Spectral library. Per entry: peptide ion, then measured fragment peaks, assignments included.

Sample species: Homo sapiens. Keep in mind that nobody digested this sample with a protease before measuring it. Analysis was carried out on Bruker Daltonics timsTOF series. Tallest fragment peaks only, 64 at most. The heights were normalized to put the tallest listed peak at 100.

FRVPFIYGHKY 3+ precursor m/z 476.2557
249.142	3	?
304.177	7	b2
323.183	3	int GHK
340.132	5	?
344.186	3	?
358.140	6	?
360.244	3	?
375.248	6	a3
403.238	29	b3
424.686	3	?
432.187	4	?
437.255	2	?
442.761	3	?
447.231	16	y3
448.227	4	y3+i
467.268	3	?
469.217	3	?
470.253	9	p-H2O³⁺
473.264	2	?
486.241	16	y4-H2O
499.313	5	?
504.246	18	y4
507.796	4	?
517.478	4	?
524.297	5	?
524.964	5	?
526.317	3	?
532.127	3	?
532.312	4	?
540.150	3	?
545.974	2	?
568.536	3	?
575.276	3	?
597.326	3	?
601.329	4	?
611.007	2	?
619.364	62	a5
630.338	6	b5-NH3
632.285	10	?
636.704	3	?
647.363	100	b5
649.356	12	?
667.314	63	y5
670.343	6	?
703.355	3	?
721.383	2	?
731.346	2	?
731.945	2	?
732.451	26	a6
739.390	5	?
760.444	34	b6
761.397	4	?
768.268	3	?
780.400	17	y6
804.046	2	?
836.391	2	?
854.405	3	?
857.434	3	?
927.468	3	y7
981.525	3	?
1172.700	3	?
1479.715	4	?
1602.882	6	?
1720.681	3	?
Posterior probability: 0.99

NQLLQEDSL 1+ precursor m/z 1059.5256
226.075	18	?
241.077	23	?
243.104	73	b2
265.126	19	?
321.149	20	?
356.186	78	b3
383.219	17	?
392.143	14	?
397.130	18	?
427.188	19	?
440.209	16	?
445.164	33	?
452.135	23	?
452.232	14	b4-NH3
463.201	26	y4
469.276	81	b4
485.271	38	?
501.204	17	?
511.292	24	?
534.240	21	?
552.317	16	?
567.016	14	?
568.259	17	?
573.251	74	y5-H2O
574.234	17	y5-NH3
579.322	18	b5-H2O
581.311	29	?
591.254	39	y5
595.305	15	?
596.261	29	?
597.334	100	b5
599.308	36	?
613.293	17	?
618.287	18	?
638.247	19	?
639.398	14	?
669.291	58	?
687.328	48	y6-NH3
692.325	35	?
698.379	17	a6
704.354	68	y6
710.345	18	?
726.368	35	b6
732.289	23	?
739.329	22	?
753.355	21	?
761.093	16	?
761.331	17	?
783.355	18	?
868.479	21	?
871.426	16	?
883.418	27	?
893.411	19	?
901.440	16	?
909.452	15	?
911.334	22	?
921.483	23	?
927.463	34	y8-H2O
929.431	24	?
953.993	15	?
990.441	25	?
995.505	18	?
997.523	21	?
1024.512	34	?
Posterior probability: 0.99

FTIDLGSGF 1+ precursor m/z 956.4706
249.120	6	b2
286.134	6	int DLG
310.135	5	y3
330.160	19	int TID
342.202	5	int IDL
344.191	16	?
349.146	7	y4-H2O
367.156	8	y4
373.166	6	int DLGS
375.160	7	?
405.205	5	?
412.179	9	?
415.248	7	?
430.187	7	?
432.214	6	?
443.242	15	int TIDL
444.236	5	?
449.231	5	a4
459.218	29	b4-H2O
462.231	11	y5-H2O
477.229	100	b4
480.243	19	y5
482.256	10	?
485.244	5	?
488.244	7	?
489.248	19	?
500.258	8	?
506.257	8	?
516.240	25	?
519.239	9	?
534.250	14	?
544.309	8	?
545.292	20	?
557.257	5	?
560.232	5	?
562.318	29	a5
572.302	26	b5-H2O
577.253	15	y6-H2O
584.310	7	?
585.258	10	?
590.311	21	b5
595.266	22	y6
601.329	6	?
603.272	24	?
619.340	7	a6
621.284	9	?
629.325	24	b6-H2O
642.283	6	?
647.335	17	b6
660.296	11	?
672.329	7	?
678.307	5	?
688.364	7	?
690.344	8	y7-H2O
698.346	5	?
708.351	18	y7
716.357	23	b7-H2O
734.366	20	b7
755.368	5	?
773.373	17	b8-H2O
791.393	14	b8
920.445	16	?
929.479	7	?
938.454	23	p-H2O
Posterior probability: 0.99

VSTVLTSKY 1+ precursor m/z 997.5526
310.171	12	y2
314.181	8	?
317.182	6	int TSK
335.184	8	?
353.178	8	?
357.194	8	?
358.203	19	?
369.205	28	b4-H2O
387.219	35	b4
395.247	7	?
397.206	22	y3
401.232	22	int STVL
410.162	8	?
412.250	8	?
425.130	6	?
439.218	7	?
456.250	12	?
466.240	8	?
472.308	16	a5
474.205	14	?
474.284	16	?
475.197	7	?
482.294	12	b5-H2O
484.271	17	?
489.238	13	?
498.251	47	y4
500.298	50	b5
524.304	10	?
539.305	7	?
547.282	7	?
554.296	8	?
557.295	15	?
558.283	6	?
565.323	22	?
572.337	10	?
583.343	15	b6-H2O
584.344	24	?
601.353	29	b6
611.337	30	y5
616.269	6	?
626.307	9	?
643.371	7	?
652.365	19	?
656.344	8	?
670.374	41	b7-H2O
671.390	7	?
683.337	6	?
684.340	100	?
688.374	19	b7
710.399	13	y6
744.431	12	?
771.366	17	?
798.465	6	b8-H2O
799.466	17	b8-NH3
811.443	14	y7
816.473	39	b8
884.499	7	?
953.522	6	?
961.527	19	?
968.443	6	?
979.540	74	p-H2O
981.492	13	?
999.536	7	?
1000.416	11	?
Posterior probability: 0.99

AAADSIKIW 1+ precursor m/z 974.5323
256.091	2	?
387.178	3	int ADSI
396.187	3	?
398.165	12	b5-H2O
416.172	10	b5
419.189	4	?
429.235	4	?
431.223	7	?
438.182	2	?
440.211	4	?
442.209	4	?
446.268	22	y3
458.210	6	?
465.231	3	?
468.231	3	?
480.244	3	?
483.252	13	?
494.224	3	?
500.263	2	?
501.258	9	a6
511.245	22	b6-H2O
516.231	5	?
529.259	29	b6
533.257	3	?
536.274	3	?
542.313	3	y4-NH3
551.263	3	?
555.237	2	?
568.295	4	?
570.287	4	?
572.270	3	?
578.283	3	?
579.327	6	?
590.324	3	?
601.313	3	?
627.307	2	?
629.330	5	?
639.335	6	b7-H2O
644.347	3	?
646.381	6	y5
655.301	2	?
657.353	18	b7
659.338	2	?
689.349	2	?
698.317	7	?
711.344	4	?
713.292	3	?
722.388	3	?
730.293	3	?
732.351	3	?
742.439	9	a8
743.330	3	?
752.425	12	b8-H2O
761.417	3	y6
770.436	100	b8
772.119	2	?
828.401	2	?
832.441	2	y7
844.396	3	?
858.450	4	?
861.334	3	?
957.513	20	p-NH3
977.267	3	?
977.473	4	?
Posterior probability: 0.99

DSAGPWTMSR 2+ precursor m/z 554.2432
256.100	10	b3-H2O
262.146	3	y2
284.133	3	int PW
331.660	2	y5-H2O²⁺
341.155	3	int GPW
382.183	3	?
384.197	4	?
390.189	6	?
393.191	13	y3
415.172	4	?
417.701	4	y7²⁺
418.188	5	?
442.210	4	int GPWT
477.217	3	y4-NH3
488.201	3	?
494.232	49	y4
545.225	6	p-H2O²⁺
596.261	2	b6-H2O
614.259	4	b6
619.298	4	?
633.308	6	?
659.340	2	?
662.305	6	y5-H2O
674.322	3	?
680.314	47	y5
686.331	3	?
704.350	8	?
715.303	4	b7
723.311	6	?
732.380	3	?
743.406	3	?
747.327	3	?
750.345	4	?
759.342	6	y6-H2O
760.349	9	y6-NH3
777.222	3	?
777.366	100	y6
787.346	2	?
788.402	8	?
799.408	3	?
804.385	3	?
816.384	7	y7-H2O
817.437	12	?
821.370	3	?
828.337	2	b8-H2O
834.386	100	y7
836.391	6	?
844.316	3	?
879.361	3	?
889.404	3	?
902.448	5	?
905.423	33	y8
920.428	3	?
939.379	5	?
960.429	4	?
991.438	7	?
1042.553	4	?
1055.523	3	?
1106.546	12	?
1107.959	3	?
1108.518	24	?
1255.663	3	?
1287.602	4	?
1665.750	3	?
Posterior probability: 0.99